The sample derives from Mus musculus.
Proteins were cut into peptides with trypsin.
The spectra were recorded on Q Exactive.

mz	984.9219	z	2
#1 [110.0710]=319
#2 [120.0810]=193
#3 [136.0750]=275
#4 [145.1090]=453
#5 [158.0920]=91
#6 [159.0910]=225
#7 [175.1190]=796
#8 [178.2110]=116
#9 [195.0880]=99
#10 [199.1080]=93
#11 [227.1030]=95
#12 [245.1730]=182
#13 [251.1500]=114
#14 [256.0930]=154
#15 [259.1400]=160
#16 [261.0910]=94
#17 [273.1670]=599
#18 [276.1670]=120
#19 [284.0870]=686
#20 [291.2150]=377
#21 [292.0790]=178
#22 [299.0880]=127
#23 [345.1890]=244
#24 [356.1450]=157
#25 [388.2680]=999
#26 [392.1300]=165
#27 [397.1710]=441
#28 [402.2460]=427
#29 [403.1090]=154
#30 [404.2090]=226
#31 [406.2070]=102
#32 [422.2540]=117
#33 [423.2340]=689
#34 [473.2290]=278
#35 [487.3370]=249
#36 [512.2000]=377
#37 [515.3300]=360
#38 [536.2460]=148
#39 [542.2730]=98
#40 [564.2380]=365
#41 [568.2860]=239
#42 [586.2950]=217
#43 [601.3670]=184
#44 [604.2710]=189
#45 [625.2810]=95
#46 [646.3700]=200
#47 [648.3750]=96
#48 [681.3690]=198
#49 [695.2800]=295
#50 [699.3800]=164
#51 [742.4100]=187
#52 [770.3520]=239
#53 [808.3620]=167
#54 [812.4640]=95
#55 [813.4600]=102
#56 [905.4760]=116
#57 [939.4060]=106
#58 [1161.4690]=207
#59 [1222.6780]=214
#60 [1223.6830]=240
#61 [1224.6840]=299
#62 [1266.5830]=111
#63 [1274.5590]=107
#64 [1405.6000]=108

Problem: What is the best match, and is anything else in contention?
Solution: [+144.1021]-QMC[+57.0215]MIMMEMTDFTR
Chance of being right: 99%

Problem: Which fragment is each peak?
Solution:
- 175.1190: y1+
- 276.1670: y2+
- 423.2340: y3+
- 770.3520: y6+
- 1161.4690: y9+
- 1274.5590: y10+
- 1405.6000: y11+
- 273.1670: b1+
- 404.2090: b2+
- 564.2380: b3+
- 695.2800: b4+
- 808.3620: b5+
- 939.4060: b6+
- 158.0920: y1-NH3+
- 259.1400: y2-NH3+
- 406.2070: y3-NH3+
- 245.1730: a1+
- 536.2460: a3+
- 392.1300: int. MME
- 120.0810: Imm-F
- 145.1090: tag ion